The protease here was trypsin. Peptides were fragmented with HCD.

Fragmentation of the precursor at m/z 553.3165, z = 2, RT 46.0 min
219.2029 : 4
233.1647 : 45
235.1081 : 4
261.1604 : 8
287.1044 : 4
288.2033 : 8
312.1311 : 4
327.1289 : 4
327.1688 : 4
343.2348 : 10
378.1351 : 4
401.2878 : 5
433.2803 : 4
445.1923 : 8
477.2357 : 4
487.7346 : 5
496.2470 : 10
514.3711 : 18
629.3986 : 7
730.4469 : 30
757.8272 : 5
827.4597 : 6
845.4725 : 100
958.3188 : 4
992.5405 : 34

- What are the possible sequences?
  LFDTDLIIR
Assignment confidence: 99%

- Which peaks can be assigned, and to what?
  288.2033	y2
401.2878	y3
514.3711	y4
629.3986	y5
730.4469	y6
845.4725	y7
992.5405	y8
261.1604	b2
477.2357	b4
827.4597	y7-H2O
233.1647	a2
445.1923	DTDL internal

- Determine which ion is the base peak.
  The annotation at m/z 845.4725 is y7, which stands for the last 7 residues (DTDLIIR), charge 1+.

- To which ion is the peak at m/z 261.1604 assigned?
  m/z 261.1604 = b2; the first 2 residues (LF), charge 1+.

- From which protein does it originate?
  DHH family protein (CT1181, Q8KD73), residues 266 to 274.